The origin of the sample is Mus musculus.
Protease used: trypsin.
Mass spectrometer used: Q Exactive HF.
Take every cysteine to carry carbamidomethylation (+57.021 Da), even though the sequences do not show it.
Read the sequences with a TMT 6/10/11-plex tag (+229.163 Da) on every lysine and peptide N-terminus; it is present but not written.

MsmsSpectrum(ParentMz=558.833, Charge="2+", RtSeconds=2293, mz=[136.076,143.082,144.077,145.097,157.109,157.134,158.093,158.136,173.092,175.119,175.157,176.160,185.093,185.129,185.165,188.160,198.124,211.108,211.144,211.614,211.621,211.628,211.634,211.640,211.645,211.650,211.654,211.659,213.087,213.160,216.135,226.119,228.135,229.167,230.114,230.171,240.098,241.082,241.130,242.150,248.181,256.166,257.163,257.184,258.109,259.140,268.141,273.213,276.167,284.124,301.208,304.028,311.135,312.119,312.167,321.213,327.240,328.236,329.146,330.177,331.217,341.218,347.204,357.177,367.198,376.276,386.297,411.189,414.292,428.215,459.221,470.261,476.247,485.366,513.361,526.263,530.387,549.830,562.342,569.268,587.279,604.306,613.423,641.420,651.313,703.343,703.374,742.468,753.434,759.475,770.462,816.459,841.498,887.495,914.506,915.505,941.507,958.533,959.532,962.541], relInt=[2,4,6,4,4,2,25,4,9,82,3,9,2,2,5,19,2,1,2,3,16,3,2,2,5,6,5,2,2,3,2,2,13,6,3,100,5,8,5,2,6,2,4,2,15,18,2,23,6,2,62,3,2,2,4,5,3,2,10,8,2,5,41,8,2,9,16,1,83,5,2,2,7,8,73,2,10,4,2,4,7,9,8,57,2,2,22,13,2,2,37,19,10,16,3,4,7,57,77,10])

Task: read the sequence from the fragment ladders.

Charge 2+ and m/z 558.833 put the neutral mass of the precursor at 1115.651 Da.

In the y series, reading runs from the C-terminus and begins at water plus a proton (19.018):
y1 175.119: +156.101 = R
y2 276.167: +101.048 = T
y3 347.204: +71.037 = A
y4 476.247: +129.043 = E
y5 604.306: +128.059 = Q
y6 703.374: +99.068 = V
y7 816.459: +113.085 = L/I
From the last y ion to the intact peptide (MH+): 300.20 = A with the terminal +229.16

The b series is read from the N-terminus and starts from a proton (1.007):
b1 301.208: +300.201 = A with the terminal +229.16
b2 414.292: +113.084 = L/I
b3 513.361: +99.069 = V
b4 641.420: +128.059 = Q
b5 770.462: +129.042 = E
b6 841.498: +71.036 = A
Delta mass, final b ion to full peptide (MH+ minus water): 257.15 = a mass that would fit R + T

Calculated mass 1115.650 Da; matched peptide AIVQEATR. These steps cannot tell L from I.

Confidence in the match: near certain
Assigned peaks: 145.10 = int AT-CO, 157.11 = y_1-H2O, 158.09 = y_1-NH3, 173.09 = int AT, 175.12 = y_1, 185.17 = int IV-CO, 213.16 = int IV, 228.14 = int VQ, 230.11 = y_4-NH3++, 230.17 = tag ion, 240.10 = int QE-H2O, 258.11 = int QE, 259.14 = y_2-NH3, 273.21 = a_1, 276.17 = y_2, 301.21 = b_1, 311.14 = int QEA-H2O, 329.15 = int QEA, 330.18 = y_3-NH3, 341.22 = int IVQ, 347.20 = y_3, 357.18 = int VQE, 386.30 = a_2, 414.29 = b_2, 428.22 = int VQEA, 459.22 = y_4-NH3, 470.26 = int IVQE, 476.25 = y_4, 485.37 = a_3, 513.36 = b_3, 549.83 = parent-H2O++, 587.28 = y_5-NH3, 604.31 = y_5, 613.42 = a_4, 641.42 = b_4, 703.37 = y_6, 742.47 = a_5, 753.43 = b_5-NH3, 770.46 = b_5, 816.46 = y_7, 841.50 = b_6